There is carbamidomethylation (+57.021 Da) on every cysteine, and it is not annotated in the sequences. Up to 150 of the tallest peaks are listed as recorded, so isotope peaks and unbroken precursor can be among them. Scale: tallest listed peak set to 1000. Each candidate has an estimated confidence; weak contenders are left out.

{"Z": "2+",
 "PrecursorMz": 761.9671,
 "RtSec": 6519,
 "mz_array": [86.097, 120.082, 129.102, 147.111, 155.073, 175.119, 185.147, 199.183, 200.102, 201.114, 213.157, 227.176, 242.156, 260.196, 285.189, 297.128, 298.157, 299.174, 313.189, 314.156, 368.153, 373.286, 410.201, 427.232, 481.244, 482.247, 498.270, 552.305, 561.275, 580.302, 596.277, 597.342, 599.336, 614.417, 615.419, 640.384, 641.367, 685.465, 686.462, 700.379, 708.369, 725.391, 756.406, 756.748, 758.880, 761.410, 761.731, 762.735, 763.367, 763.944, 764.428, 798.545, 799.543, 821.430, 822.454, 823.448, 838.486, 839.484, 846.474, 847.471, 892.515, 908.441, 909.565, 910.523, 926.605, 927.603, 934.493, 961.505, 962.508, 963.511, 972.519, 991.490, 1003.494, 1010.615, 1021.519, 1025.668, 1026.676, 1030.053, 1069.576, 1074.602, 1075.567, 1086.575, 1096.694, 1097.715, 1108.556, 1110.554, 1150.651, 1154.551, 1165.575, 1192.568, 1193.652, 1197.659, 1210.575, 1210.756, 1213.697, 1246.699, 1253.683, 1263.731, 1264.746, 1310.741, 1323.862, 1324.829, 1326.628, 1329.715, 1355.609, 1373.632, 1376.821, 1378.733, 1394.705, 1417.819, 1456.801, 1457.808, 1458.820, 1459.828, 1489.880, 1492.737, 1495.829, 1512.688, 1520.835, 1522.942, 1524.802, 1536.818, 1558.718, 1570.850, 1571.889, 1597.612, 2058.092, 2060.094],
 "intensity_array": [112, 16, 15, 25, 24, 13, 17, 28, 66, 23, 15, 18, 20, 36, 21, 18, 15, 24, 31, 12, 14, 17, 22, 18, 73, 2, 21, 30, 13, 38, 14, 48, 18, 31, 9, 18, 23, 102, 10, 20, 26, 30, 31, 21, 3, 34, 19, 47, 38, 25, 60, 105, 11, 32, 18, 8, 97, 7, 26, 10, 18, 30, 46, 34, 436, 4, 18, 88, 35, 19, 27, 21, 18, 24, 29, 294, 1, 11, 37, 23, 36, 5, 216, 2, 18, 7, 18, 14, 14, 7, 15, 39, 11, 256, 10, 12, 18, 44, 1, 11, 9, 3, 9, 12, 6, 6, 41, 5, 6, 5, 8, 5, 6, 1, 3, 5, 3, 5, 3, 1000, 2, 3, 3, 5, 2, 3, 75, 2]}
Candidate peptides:
1) GAALNAVQLAQLLIK (near certain, 99%)
Chemical formula: C69H123N19O19
Share of listed intensity explained: 48%
Bonds covered: 11 of 14
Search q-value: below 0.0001
Precursor neutral mass: 1521.920 Da
Labelled peaks: 86.097 -> L/I immonium; 129.102 -> y(1)-H2O; 147.111 -> y(1); 200.102 -> b(3); 227.176 -> internal-LL; 260.196 -> y(2); 285.189 -> a(4); 313.189 -> b(4); 373.286 -> y(3); 410.201 -> b(5)-NH3; 427.232 -> b(5); 481.244 -> b(6)-NH3; 482.247 -> b(6)-NH3 iso1; 498.270 -> b(6); 580.302 -> b(7)-NH3; 597.342 -> b(7); 614.417 -> y(5); 615.419 -> y(5) iso1; 685.465 -> y(6); 686.462 -> y(6) iso1; 708.369 -> b(8)-NH3; 725.391 -> b(8); 798.545 -> y(7); 799.543 -> y(7) iso1; 838.486 -> b(9); 839.484 -> b(9) iso1; 909.565 -> y(8)-NH3; 926.605 -> y(8); 927.603 -> y(8) iso1; 1025.668 -> y(9); 1026.676 -> y(9) iso1; 1096.694 -> y(10); 1150.651 -> b(12); 1210.756 -> y(11); 1246.699 -> b(13)-NH3; 1263.731 -> b(13); 1376.821 -> b(14)

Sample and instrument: The analysed material came from Pseudomonas fluorescens. Conditions of this sample: material: cells; medium: BHI broth; time: 24 h growth; extract: whole-cell lysate, tryptic digest. Enzyme used for proteolysis: trypsin. Source instrument: TripleTOF 6600.